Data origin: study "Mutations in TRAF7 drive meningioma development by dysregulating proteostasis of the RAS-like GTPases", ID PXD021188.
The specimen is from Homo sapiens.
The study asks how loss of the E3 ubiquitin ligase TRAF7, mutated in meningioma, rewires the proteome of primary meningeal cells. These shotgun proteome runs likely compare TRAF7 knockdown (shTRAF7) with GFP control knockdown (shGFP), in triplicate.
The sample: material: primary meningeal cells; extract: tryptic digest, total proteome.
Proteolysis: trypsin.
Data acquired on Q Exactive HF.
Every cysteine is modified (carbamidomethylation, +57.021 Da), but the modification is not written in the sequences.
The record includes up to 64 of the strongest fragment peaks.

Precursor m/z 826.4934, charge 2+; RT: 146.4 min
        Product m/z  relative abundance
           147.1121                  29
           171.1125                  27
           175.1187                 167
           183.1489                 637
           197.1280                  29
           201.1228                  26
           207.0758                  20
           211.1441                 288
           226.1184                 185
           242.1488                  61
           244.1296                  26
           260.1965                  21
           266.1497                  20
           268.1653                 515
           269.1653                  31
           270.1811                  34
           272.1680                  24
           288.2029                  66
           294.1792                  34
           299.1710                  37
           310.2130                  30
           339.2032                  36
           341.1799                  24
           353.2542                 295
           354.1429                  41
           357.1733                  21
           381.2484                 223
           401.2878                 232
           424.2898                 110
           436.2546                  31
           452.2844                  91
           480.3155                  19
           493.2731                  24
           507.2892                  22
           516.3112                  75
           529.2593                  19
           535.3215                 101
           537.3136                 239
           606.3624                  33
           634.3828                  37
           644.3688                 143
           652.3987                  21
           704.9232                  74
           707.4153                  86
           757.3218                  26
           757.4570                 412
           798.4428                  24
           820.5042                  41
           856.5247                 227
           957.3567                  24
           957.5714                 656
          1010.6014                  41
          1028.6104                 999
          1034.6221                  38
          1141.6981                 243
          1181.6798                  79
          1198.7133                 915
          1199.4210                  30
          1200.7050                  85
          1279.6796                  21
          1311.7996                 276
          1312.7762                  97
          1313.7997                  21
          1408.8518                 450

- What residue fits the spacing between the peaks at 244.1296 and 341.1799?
  The gap comes to 97.0503. The residue that fits is proline (P), residue mass 97.0528.

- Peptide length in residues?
  Residues: 16.

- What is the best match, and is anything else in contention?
  GSVPLGLATVLQDLLR - 99%

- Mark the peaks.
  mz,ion
171.1125,int LG
175.1187,y1
183.1489,int PL-CO
197.1280,int VP
201.1228,int TV
211.1441,int PL
226.1184,b3-H2O
242.1488,int LQ
244.1296,b3
268.1653,int PLG
288.2029,y2
310.2130,int VPL
341.1799,b4
381.2484,int PLGL
401.2878,y3
436.2546,b5-H2O
452.2844,int PLGLA
493.2731,b6-H2O
516.3112,y4
606.3624,b7-H2O
644.3688,y5
704.9232,y13^2+
757.4570,y6
856.5247,y7
957.5714,y8
1010.6014,y9-H2O
1028.6104,y9
1141.6981,y10
1181.6798,y11-NH3
1198.7133,y11
1311.7996,y12
1408.8518,y13

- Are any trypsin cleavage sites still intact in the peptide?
  Count: 0.

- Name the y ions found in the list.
  y1, y2, y3, y4, y5, y6, y7, y8, y9, y10, y11, y12 and y13.

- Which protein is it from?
  Charged multivesicular body protein 7 (CHMP7, Q8WUX9), residues 85 to 100.